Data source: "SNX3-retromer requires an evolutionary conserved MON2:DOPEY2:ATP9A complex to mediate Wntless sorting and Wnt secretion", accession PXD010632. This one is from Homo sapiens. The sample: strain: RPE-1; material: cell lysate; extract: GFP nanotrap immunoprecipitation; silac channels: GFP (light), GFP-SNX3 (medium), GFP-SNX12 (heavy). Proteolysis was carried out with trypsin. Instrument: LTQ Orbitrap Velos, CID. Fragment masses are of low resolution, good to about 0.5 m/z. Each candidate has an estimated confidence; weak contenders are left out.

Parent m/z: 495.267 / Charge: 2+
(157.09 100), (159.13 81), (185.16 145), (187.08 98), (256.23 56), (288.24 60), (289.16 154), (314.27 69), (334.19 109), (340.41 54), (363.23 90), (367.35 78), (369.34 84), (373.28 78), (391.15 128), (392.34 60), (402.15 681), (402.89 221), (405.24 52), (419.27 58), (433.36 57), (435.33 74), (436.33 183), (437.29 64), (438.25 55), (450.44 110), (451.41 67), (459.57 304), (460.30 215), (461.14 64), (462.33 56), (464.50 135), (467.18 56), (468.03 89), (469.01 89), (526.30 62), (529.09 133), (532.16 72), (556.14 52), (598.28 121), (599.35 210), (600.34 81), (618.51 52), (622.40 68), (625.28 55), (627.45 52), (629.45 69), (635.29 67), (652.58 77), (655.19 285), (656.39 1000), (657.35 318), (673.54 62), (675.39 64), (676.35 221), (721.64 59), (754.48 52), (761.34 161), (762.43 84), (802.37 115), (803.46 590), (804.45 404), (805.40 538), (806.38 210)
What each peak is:
436.33	y4
599.35	y5 +Y
656.39	y6 +G
803.46	y7 +F
402.15	y7²⁺
187.08	b2 +DA
334.19	b3 +F
391.15	b4 +G
625.28	b6 +YA
419.27	y4-NH3
159.13	a2
437.29	y4 13C
600.34	y5 13C
657.35	y6 13C
Suggested sequence: DAFGYATLK(+4.03)
Confidence: 0.99
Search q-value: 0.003
Protein match: Rapamycin-insensitive companion of mTOR (RICTOR, Q6R327)
Protein's organism: Homo sapiens
Measured neutral mass: 988.519 Da
Stretches of unproven order: D1-A2, T7-K9